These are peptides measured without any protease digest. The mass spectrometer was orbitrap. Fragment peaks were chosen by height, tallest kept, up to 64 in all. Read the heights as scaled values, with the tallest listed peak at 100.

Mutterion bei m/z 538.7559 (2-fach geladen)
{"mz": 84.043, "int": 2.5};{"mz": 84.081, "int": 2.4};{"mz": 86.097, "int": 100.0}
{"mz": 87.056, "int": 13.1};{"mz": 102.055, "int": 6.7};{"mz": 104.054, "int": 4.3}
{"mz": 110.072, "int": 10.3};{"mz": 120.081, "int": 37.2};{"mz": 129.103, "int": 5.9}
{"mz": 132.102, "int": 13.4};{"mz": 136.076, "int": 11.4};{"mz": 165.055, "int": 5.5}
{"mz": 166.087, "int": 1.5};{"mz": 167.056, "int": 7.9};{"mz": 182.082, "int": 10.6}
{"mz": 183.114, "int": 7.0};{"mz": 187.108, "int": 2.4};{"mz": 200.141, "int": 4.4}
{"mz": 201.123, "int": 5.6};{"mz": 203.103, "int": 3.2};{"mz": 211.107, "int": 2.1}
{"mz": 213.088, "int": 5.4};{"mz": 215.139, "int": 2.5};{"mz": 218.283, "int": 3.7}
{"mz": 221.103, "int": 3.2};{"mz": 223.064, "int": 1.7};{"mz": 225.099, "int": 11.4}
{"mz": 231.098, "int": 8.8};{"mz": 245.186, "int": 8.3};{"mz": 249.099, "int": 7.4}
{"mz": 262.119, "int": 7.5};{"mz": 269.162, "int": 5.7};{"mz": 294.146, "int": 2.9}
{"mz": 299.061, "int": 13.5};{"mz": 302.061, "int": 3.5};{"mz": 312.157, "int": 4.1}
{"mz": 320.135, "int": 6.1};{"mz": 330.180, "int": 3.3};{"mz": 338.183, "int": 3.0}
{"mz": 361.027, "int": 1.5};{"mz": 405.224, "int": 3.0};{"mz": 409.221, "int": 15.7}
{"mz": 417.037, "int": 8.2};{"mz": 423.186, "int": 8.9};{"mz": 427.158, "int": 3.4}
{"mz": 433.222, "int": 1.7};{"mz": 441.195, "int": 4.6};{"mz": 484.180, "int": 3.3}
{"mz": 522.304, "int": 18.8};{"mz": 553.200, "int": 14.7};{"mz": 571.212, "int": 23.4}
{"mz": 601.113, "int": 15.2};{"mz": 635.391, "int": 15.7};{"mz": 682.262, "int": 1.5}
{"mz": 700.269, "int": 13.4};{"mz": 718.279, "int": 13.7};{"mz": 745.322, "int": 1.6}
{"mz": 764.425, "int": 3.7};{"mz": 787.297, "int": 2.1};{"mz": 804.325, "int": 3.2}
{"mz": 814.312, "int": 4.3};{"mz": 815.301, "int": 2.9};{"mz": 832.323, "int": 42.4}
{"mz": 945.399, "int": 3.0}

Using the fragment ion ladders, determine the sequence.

The precursor ion (m/z 538.7559, charge 2+) has a neutral mass of 1075.497 Da.

Beginning at a proton (1.007), read the b ions from the N-terminus:
b2 225.099: +224.092 = perhaps H + S (order unknown)
b4 427.158: +202.059 = perhaps A + M, or C + V, or D + S (order unknown)
b5 484.180: +57.022 = G
b6 571.212: +87.032 = S
b7 718.279: +147.067 = F
b8 832.323: +114.044 = N
b9 945.399: +113.076 = L/I
Beyond the last b ion, up to the whole peptide (MH+, less water): 113.09 = L/I

These steps get as far as <gap 224.092><gap 202.059>GSFNLL, leaving the gaps open. L stands for leucine or isoleucine, which have the same mass.

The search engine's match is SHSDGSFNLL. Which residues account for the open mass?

224.092: SH, 224.091 by calculation
202.059: SD, 202.059 by calculation
Calculated mass 1075.493 Da; observed 1075.497 Da.

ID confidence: 99%
Peaks accounted for:
86.097 imm(L/I)
87.056 imm(N)
110.072 imm(H)
120.081 imm(F)
132.102 y1+
225.099 b2+
245.186 y2+
262.119 internal FN
427.158 b4+
484.180 b5+
553.200 b6-H2O+
571.212 b6+
700.269 b7-H2O+
718.279 b7+
804.325 a8+
814.312 b8-H2O+
815.301 b8-NH3+
832.323 b8+
945.399 b9+